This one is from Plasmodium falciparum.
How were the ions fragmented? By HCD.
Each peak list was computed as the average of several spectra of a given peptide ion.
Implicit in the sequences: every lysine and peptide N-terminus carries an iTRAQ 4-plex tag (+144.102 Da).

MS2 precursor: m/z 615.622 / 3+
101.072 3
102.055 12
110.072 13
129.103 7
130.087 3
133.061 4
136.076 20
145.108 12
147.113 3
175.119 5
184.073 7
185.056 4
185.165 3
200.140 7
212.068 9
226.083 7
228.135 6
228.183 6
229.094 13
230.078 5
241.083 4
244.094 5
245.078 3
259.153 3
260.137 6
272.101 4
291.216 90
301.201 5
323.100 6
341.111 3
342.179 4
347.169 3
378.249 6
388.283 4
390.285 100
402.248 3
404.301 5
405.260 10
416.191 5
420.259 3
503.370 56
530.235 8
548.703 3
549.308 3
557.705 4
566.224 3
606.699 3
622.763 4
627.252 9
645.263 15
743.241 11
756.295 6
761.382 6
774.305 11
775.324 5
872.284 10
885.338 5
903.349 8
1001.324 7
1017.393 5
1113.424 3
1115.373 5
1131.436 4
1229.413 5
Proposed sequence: DSS(ph)NDEENNLIVK (0.95); else DS(ph)SNDEENNLIVK (0.05)
Formula: C67[13C]6H122N19[15N]2O32P | Theoretical neutral mass: 1843.8444 Da
Marked peaks (first sequence):
mz,ion
102.055,imm(E)
145.108,tag ion
200.140,internal NL-CO
226.083,internal EN-H2O
228.135,internal NL
229.094,internal NN
230.078,internal ND
244.094,internal EN
245.078,internal DE
260.137,b1
291.216,y1
342.179,internal NNL
347.169,b2
390.285,y2
416.191,b3-H3PO4
503.370,y3
530.235,b4-H3PO4
645.263,b5-H3PO4
743.241,b5
774.305,b6-H3PO4
872.284,b6
903.349,b7-H3PO4
1001.324,b7
1017.393,b8-H3PO4
1115.373,b8
1131.436,b9-H3PO4
1229.413,b9